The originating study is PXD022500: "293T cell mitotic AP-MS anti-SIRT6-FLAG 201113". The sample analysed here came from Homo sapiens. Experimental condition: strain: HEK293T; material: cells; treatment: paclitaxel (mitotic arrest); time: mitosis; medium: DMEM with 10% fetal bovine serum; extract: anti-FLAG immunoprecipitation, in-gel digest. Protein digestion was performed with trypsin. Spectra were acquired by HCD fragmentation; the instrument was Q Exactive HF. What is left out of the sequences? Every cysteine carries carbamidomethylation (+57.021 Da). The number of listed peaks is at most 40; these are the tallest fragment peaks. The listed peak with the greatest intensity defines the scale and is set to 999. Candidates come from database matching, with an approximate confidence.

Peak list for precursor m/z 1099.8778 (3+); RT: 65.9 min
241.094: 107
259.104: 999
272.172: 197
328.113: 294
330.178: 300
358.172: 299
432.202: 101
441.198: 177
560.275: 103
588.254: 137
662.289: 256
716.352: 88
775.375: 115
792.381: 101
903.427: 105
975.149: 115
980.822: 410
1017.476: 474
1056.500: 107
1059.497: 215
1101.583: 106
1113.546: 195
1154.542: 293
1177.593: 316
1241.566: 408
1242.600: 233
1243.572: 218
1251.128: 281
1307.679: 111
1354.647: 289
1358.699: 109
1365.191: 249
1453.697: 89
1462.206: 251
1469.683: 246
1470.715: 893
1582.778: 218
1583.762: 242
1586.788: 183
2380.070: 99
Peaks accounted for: {"272.172": "y2 +PR", "432.202": "y3 +C", "662.289": "y5 +TE", "775.375": "y6 +L", "903.427": "y7 +Q", "1017.476": "y8 +N", "1154.542": "y9 +H", "1241.566": "y10 +S", "1354.647": "y11 +L", "1469.683": "y12 +D", "1582.778": "y13 +L", "1056.500": "y18++", "1470.715": "y25++", "259.104": "b3 +NSG", "358.172": "b4 +V", "1462.206": "y25-NH3++", "1583.762": "y28-NH3++", "241.094": "b3-H2O", "330.178": "a4", "328.113": "int. PDD", "441.198": "int. PDDI"}
Possible peptides:
#1 NSGVPDDIFKLDDLSVLDLSHNQLTECPR	0.99
Matched intensity: 65%
Cleavages seen: 14 of 28
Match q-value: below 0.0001
Source protein: Protein flightless-1 homolog (FLII, Q13045)
Protein positions: 93-121
Protein's organism: Homo sapiens
Precursor neutral mass: 3296.612 Da